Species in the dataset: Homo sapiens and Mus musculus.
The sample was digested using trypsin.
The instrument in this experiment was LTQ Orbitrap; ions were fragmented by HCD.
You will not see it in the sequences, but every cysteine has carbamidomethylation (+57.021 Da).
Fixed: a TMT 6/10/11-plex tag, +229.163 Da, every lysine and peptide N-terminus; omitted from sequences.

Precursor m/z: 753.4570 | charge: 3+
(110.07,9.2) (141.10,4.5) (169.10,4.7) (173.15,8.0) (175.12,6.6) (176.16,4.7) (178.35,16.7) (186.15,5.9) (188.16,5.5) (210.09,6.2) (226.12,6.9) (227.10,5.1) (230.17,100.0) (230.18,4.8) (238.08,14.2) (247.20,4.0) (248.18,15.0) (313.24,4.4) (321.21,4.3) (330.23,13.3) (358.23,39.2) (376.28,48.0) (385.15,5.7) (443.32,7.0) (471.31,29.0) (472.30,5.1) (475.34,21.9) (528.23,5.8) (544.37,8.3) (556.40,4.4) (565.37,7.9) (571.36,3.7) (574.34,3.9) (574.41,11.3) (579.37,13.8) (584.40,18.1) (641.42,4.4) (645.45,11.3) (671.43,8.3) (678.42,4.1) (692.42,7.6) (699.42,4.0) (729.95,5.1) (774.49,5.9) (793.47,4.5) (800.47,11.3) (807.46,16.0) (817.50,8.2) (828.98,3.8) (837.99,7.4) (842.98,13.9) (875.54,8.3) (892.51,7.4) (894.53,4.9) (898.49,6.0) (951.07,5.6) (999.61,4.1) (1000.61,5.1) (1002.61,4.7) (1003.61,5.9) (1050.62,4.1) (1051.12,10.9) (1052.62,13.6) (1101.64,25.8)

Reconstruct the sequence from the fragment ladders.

A precursor at m/z 753.4570 with charge 3+ means a neutral mass of 2257.349 Da.

y series, C-terminal end first, starting from the mass of water plus a proton (19.018):
y1 376.28: +357.26 = K(+229.16)
y2 475.34: +99.06 = V
y3 574.41: +99.07 = V
y4 645.45: +71.04 = A
y5 774.49: +129.04 = E
y6 875.54: +101.05 = T
y8 1101.64: +226.10 = a gap that may be E + P (this step gives no order)
Delta (MH+ - last y): 1156.72 = a gap of unknown composition

b-ion series, N-terminus onward, starting at 1.007 (a proton):
b1 358.23: +357.22 = Q with the terminal +229.16
b2 471.31: +113.08 = L/I
b3 584.40: +113.09 = L/I
b4 671.43: +87.03 = S
b5 800.47: +129.04 = E

Across the two ladders, b 800.47 to the complement of y 1101.64: 357.25 = K(+229.16)

What the steps support is QLLSEK[gap 226.10]TEAVVK; they leave the rest open. L is written for L/I.

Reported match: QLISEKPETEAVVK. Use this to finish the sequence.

The gap of 226.10 is PE, calculated 226.095.
Calculated mass 2257.350 Da; observed 2257.349 Da.

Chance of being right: 0.99
Annotation: 227.10: PE internal, 230.17: intact tag, 330.23: a1, 358.23: b1, 376.28: y1, 443.32: a2, 471.31: b2, 475.34: y2, 528.23: PETEA internal, 556.40: a3, 574.34: SEK internal, 574.41: y3, 579.37: b6^2, 584.40: b3, 645.45: y4, 671.43: b4, 692.42: b8^2, 729.95: y9^2, 774.49: y5, 800.47: b5, 807.46: b10^2, 828.98: y11-18^2, 837.99: y11^2, 842.98: b11^2, 875.54: y6, 892.51: b12^2, 894.53: y12^2, 951.07: y13^2, 1101.64: y8